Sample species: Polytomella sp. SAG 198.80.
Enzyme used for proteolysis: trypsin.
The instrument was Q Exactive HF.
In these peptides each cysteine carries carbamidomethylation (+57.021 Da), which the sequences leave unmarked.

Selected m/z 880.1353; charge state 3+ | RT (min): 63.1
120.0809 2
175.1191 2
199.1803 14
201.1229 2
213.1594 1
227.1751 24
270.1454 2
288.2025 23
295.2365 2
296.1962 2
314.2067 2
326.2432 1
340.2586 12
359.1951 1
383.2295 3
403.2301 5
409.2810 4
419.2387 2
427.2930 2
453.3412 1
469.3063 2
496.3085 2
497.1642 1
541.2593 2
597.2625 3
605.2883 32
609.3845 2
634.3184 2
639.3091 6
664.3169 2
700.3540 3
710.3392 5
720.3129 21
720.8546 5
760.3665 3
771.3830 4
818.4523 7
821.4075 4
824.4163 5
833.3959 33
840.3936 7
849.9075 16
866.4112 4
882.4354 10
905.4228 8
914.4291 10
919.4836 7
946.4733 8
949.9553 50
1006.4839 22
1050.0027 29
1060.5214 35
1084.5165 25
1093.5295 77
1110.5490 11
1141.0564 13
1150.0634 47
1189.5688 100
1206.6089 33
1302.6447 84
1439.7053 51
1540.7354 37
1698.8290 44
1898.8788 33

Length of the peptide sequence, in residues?
Number of residues: 24.

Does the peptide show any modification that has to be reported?
Negative.

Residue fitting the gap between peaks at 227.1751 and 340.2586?
Difference 113.0835, in line with leucine or isoleucine (L/I) (residue mass 113.0841).

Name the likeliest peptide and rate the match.
ILLLSSLAEGTTHIENILDSDDIR
P(correct): 99%
Alternatives: none in contention

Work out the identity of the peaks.
* 175.1191 = y1
* 288.2025 = y2
* 403.2301 = y3
* 605.2883 = y5
* 720.3129 = y6
* 833.3959 = y7
* 946.4733 = y8
* 1060.5214 = y9
* 1189.5688 = y10
* 1302.6447 = y11
* 1439.7053 = y12
* 1540.7354 = y13
* 821.4075 = y14^2
* 1698.8290 = y15
* 849.9075 = y15^2
* 914.4291 = y16^2
* 1898.8788 = y17
* 949.9553 = y17^2
* 1006.4839 = y18^2
* 1050.0027 = y19^2
* 1093.5295 = y20^2
* 1150.0634 = y21^2
* 1206.6089 = y22^2
* 227.1751 = b2
* 340.2586 = b3
* 453.3412 = b4
* 905.4228 = y16-18^2
* 1084.5165 = y20-18^2
* 1141.0564 = y21-18^2
* 199.1803 = a2
* 201.1229 = int(LS)
* 296.1962 = int(LLS-18)
* 314.2067 = int(LLS)

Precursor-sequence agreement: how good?
Error in ppm: -0.8 (calculated m/z 880.1360).

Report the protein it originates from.
3-phosphoshikimate 1-carboxyvinyltransferase (PPAR00522_LOCUS12681, A0A7S0YHR7, Polytomella parva), residues 79 to 102.

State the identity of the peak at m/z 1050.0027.
The signal at m/z 1050.0027 is annotated y19^2: the last 19 residues (SLAEGTTHIENILDSDDIR), charge 2+.

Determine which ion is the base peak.
m/z 1189.5688 is labelled y10, which refers to the last 10 residues (ENILDSDDIR), charge 1+.